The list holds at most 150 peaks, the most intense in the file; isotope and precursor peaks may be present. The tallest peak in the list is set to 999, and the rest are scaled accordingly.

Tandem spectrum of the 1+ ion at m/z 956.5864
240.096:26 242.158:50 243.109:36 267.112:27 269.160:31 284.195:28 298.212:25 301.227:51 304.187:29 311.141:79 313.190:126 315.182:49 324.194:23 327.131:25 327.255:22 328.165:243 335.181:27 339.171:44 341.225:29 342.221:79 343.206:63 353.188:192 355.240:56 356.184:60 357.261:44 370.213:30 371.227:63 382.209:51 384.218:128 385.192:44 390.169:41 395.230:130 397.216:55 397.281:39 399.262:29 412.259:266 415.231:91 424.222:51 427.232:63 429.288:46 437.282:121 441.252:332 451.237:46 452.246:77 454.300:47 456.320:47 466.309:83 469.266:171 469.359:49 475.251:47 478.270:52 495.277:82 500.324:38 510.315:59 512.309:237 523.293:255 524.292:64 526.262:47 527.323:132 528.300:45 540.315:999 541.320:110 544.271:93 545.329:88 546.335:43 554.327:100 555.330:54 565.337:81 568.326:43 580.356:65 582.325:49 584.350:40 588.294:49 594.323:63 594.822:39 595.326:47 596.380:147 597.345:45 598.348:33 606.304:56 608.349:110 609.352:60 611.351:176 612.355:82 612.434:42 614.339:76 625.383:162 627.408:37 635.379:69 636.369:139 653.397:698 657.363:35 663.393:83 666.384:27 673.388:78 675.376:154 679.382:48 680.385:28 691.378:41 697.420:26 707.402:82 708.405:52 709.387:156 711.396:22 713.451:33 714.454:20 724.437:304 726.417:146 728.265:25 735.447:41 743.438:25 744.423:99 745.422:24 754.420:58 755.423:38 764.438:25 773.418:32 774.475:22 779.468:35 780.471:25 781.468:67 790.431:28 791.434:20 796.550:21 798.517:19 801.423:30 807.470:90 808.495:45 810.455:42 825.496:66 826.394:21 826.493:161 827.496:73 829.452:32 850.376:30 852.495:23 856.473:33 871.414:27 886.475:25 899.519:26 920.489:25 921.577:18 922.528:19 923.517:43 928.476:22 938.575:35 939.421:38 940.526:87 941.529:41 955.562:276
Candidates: {"VLAQQIATL": 0.99}
Calculated monoisotopic mass: 955.5702 Da | Matched intensity: 40% | Cleavages seen: 6 of 8 | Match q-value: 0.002 | Protein: Syntaxin-binding protein 2 (STXBP2, Q15833) | Organism: Homo sapiens | Order not shown by the fragments: V1-L2, T8-L9
Assignments:
284.20 b3
304.19 y3
313.19 LAQ internal
328.17 AQQ internal
370.21 QQI internal
395.23 b4-NH3
399.26 y4-H2O
412.26 b4
441.25 LAQQ internal
523.29 b5-NH3
524.29 b5-NH3 isotope
527.32 y5-H2O
528.30 y5-NH3
540.32 b5
541.32 b5 isotope
545.33 y5
546.34 y5 isotope
635.38 b6-H2O
636.37 b6-NH3
653.40 b6
673.39 y6
707.40 b7-NH3
708.41 b7-NH3 isotope
724.44 b7
726.42 y7-H2O
744.42 y7
745.42 y7 isotope
807.47 b8-H2O
938.58 precursor-H2O

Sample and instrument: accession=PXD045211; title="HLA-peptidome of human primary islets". Source species: Homo sapiens. Sample details: material: pancreatic islets; clinical group: non-diabetic donor; treatment: none (untreated); extract: HLA class I-bound peptides (W6/32 immunoprecipitation). Protease: none. The mass spectrometer used for acquisition was timsTOF SCP.